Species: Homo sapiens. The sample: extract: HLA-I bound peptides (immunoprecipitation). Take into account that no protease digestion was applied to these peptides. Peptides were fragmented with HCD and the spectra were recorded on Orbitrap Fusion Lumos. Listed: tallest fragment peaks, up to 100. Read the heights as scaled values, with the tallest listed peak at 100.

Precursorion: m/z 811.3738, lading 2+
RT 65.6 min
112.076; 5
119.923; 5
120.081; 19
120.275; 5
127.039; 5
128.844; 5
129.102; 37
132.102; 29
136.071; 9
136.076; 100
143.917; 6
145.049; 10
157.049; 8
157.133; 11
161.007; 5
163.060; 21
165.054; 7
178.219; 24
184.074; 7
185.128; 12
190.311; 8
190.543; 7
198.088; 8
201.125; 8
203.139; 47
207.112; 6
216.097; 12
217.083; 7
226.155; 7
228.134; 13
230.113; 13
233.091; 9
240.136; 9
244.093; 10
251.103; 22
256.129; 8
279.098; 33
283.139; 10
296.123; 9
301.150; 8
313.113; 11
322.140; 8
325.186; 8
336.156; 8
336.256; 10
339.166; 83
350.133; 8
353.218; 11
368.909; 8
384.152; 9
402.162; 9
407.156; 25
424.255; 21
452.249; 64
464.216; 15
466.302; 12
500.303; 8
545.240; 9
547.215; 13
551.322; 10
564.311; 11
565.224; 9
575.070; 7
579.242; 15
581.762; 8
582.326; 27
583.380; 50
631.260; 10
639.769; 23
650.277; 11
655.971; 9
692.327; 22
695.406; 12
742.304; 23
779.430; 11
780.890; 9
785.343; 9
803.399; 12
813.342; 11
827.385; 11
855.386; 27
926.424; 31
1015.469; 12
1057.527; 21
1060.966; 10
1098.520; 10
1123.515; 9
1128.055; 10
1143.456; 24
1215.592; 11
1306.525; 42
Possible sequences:
  YDQSAYDGKDYIAL (prob. 0.99)
Monoisotopic mass: 1620.7308 Da | Explained intensity: 31% | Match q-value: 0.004 | Species: Homo sapiens | Neutral mass: 1620.733 Da | Order not shown by the fragments: Y1-D2, S4-A5, Y6-D7, G8-D10
Peak assignments: 132.102 is y1; 203.139 is y2; 779.430 is y7; 1057.527 is y9; 1215.592 is y11; 279.098 is b2; 407.156 is b3; 565.224 is b5; 1143.456 is b10; 1306.525 is b11; 185.128 is y2-H2O; 547.215 is b5-H2O; 251.103 is a2; 301.150 is internal-DGK; 322.140 is internal-SAY; 350.133 is internal-AYD; 402.162 is internal-DQSA; 464.216 is internal-YDGK; 136.076 is imm Y